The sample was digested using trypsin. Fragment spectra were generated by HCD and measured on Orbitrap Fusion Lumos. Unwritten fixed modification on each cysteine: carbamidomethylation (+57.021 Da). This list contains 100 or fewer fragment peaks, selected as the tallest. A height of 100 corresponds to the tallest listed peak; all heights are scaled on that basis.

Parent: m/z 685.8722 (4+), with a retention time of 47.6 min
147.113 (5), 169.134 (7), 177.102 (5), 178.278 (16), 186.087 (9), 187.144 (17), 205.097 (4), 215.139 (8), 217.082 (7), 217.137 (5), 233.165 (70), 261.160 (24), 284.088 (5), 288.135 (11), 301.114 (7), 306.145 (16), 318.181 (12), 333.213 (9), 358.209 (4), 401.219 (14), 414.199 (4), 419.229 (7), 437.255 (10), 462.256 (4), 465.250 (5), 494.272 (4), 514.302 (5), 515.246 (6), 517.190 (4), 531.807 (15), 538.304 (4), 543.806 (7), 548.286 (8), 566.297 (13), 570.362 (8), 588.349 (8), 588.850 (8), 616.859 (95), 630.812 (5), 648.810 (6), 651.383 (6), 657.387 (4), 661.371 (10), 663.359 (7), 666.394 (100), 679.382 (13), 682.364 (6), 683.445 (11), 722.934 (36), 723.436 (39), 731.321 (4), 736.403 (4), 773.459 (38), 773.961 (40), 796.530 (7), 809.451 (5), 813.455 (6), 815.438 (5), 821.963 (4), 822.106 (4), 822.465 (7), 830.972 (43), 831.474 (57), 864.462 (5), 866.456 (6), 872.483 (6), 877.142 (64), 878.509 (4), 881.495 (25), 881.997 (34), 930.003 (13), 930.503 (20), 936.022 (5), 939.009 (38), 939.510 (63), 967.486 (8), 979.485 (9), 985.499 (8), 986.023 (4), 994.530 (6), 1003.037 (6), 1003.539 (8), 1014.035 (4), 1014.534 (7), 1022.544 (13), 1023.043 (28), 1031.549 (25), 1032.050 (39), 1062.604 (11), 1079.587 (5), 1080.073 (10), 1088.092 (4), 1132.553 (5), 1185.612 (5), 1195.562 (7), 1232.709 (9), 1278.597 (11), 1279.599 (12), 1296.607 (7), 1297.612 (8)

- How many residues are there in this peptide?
  Residues: 25.

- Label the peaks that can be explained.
  666.394 = y12(2+) | 616.859 = y11(2+) | 233.165 = a2 | 939.510 = y17(2+) 13C | 831.474 = y15(2+) 13C | 830.972 = y15(2+) | 773.961 = y14(2+) 13C | 1032.050 = y19(2+) 13C | 723.436 = y13(2+) 13C | 773.459 = y14(2+) | 939.009 = y17(2+) | 722.934 = y13(2+) | 881.997 = y16(2+) 13C | 1023.043 = y19-17(2+) | 881.495 = y16(2+) | 1031.549 = y19(2+) | 261.160 = b2 | 930.503 = y17-17(2+) | 187.144 = int TL-28 | 306.145 = int GFT | 531.807 = y9(2+) | 566.297 = b5 | 930.003 = y17-18(2+) | 1022.544 = y19-18(2+) | 679.382 = b6 | 318.181 = b3 | 1279.599 = b12-18 13C | 288.135 = int GFT-18 | 1278.597 = b12-18 | 1062.604 = y9 | 437.255 = a4 | 661.371 = b6-18 | 186.087 = int GQ | 333.213 = y3 | 1232.709 = y11 | 979.485 = b9 | 215.139 = int TL | 1003.539 = y18(2+) 13C | 548.286 = b5-18 | 588.850 = y10(2+) 13C | 1297.612 = b12 13C | 588.349 = y10(2+) | 1195.562 = b11 | 217.082 = int DT | 419.229 = int IGFT | 822.465 = y15-17(2+) | 1296.607 = b12 | 301.114 = int GQD | 872.483 = y16-18(2+) | 994.530 = y18-17(2+) | 651.383 = a6 | 1003.037 = y18(2+) | 147.113 = y1 | 177.102 = int GF-28 | 465.250 = b4 | 1079.587 = y20-17(2+) | 864.462 = b8 | 809.451 = y7 | 462.256 = y4 | 821.963 = y15-18(2+) | 538.304 = a5 | 657.387 = y12-18(2+) | 1088.092 = y20(2+) | 205.097 = int GF | 414.199 = int LGQD | 736.403 = b7

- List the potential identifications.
  FIGFTLGQDTDTLVGLPRPIHESVK
Est. probability: 99%

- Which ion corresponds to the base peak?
  m/z 666.394 is due to y12(2+), that is, the last 12 residues (VGLPRPIHESVK), charge 2+.

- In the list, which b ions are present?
  b2, b3, b4, b5, b6, b7, b8, b9, b11 and b12.

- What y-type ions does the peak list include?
  y1, y3, y4, y7, y9, y10, y11, y12, y13, y14, y15, y16, y17, y18, y19 and y20.

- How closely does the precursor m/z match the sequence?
  Against the calculated m/z of 685.8722, the error is 0.0 ppm.